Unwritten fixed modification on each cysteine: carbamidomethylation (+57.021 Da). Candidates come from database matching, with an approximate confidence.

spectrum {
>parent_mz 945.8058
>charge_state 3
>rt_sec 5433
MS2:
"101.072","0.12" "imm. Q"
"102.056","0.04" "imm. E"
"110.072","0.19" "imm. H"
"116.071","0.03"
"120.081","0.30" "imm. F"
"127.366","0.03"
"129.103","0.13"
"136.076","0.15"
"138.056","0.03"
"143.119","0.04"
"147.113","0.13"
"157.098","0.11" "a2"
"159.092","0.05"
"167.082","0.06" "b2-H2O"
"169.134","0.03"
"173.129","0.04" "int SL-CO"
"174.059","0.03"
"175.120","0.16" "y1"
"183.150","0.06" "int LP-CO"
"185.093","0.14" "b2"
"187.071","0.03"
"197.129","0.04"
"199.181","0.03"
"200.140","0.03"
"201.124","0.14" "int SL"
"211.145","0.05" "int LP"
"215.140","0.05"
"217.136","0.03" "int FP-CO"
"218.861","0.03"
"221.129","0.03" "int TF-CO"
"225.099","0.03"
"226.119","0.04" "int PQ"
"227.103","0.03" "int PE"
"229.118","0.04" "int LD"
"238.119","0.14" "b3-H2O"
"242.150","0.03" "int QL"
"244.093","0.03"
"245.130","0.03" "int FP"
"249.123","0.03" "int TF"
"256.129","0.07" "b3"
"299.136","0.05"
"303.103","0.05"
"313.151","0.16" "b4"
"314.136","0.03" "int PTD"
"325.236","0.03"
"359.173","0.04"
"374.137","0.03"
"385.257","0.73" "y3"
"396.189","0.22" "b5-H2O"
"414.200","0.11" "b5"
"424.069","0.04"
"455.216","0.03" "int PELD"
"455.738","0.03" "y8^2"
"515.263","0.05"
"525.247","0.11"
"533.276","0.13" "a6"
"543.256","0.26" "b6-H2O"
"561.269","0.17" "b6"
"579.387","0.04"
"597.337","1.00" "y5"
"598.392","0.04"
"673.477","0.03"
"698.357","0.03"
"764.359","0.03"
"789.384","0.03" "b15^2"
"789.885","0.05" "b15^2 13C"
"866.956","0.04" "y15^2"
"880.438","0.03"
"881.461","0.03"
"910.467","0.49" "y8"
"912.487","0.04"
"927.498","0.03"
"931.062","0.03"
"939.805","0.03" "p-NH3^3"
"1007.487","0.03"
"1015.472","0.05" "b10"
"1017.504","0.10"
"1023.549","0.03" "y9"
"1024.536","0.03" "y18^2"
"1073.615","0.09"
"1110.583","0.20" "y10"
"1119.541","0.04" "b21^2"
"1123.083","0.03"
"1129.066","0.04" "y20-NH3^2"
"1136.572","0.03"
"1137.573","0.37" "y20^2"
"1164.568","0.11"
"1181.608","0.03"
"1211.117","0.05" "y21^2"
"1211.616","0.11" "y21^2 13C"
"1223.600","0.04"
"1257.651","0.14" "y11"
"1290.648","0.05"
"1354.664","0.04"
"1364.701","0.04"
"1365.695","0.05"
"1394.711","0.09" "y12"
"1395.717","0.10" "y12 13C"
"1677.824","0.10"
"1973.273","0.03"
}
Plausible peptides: {"PSAGTFPELDSPQLHFSLPTDPDPIR isolated at M+1": 0.90}
Monoisotopic mass: 2833.3923 Da | Explained intensity: 74% | Bonds covered: 16 of 25 | From protein: Protein mono-ADP-ribosyltransferase PARP4 (PARP4, Q9UKK3) | Residues: 1424-1449 | Order taken from the database: P1-S2, P7-E8, L9-D10, P12-L14, P19-D21, P22-D23, P24-I25

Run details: The sample was sourced from Homo sapiens. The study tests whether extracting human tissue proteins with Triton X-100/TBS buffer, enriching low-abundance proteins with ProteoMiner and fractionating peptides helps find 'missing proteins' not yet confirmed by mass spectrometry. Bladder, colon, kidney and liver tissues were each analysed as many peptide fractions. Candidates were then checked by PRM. Experimental condition: material: kidney tissue; method: LC-MS/MS, Q Exactive HF. The protease used was trypsin. The peptide ions were fragmented by HCD.